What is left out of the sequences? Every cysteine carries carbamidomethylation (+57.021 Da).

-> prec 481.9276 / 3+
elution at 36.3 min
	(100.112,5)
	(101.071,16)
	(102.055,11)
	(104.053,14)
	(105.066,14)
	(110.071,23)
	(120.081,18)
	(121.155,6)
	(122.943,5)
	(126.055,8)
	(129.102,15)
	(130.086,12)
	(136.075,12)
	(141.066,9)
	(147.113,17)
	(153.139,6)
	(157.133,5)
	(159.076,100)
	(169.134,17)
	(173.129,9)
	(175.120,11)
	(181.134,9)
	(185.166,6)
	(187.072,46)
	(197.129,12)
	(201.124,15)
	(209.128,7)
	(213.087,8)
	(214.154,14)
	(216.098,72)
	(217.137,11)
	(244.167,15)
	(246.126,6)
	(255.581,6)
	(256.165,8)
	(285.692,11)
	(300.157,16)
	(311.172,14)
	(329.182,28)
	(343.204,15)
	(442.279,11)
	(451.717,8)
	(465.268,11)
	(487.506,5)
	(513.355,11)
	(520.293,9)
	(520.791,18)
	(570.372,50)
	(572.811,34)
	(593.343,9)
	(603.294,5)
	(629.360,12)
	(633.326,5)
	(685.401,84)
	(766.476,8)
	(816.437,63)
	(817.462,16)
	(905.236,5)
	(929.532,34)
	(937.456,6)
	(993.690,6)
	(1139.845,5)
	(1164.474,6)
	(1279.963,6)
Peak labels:
y1	147.113
y4	513.355
y5	570.372
y5(2+)	285.692
y6	685.401
y6(2+)	343.204
y7	816.437
y8	929.532
y8(2+)	465.268
y10(2+)	572.811
y11(2+)	629.360
b2	187.072
b3	300.157
y1-H2O	129.102
y1-NH3	130.086
y9-NH3(2+)	520.791
a2	159.076
LS-CO internal	173.129
LS internal	201.124
SQ internal	216.098
LSQ-H2O internal	311.172
LSQ internal	329.182
immonium Q	101.071
immonium M	104.053
Possible sequences:
#1 DALSQLMN(+0.98)GPIRK: firm
Modified residues: deamidation on N8
Elemental formula: C61H106N18O20S
Matched intensity: 66%
Protein's organism: Homo sapiens
Observed mass: 1442.761 Da
Order not fixed by the main ion series: D1-A2, S4-Q5, P10-R12

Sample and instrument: The specimen is from Homo sapiens. Enzyme: trypsin. The spectra were recorded with HCD fragmentation.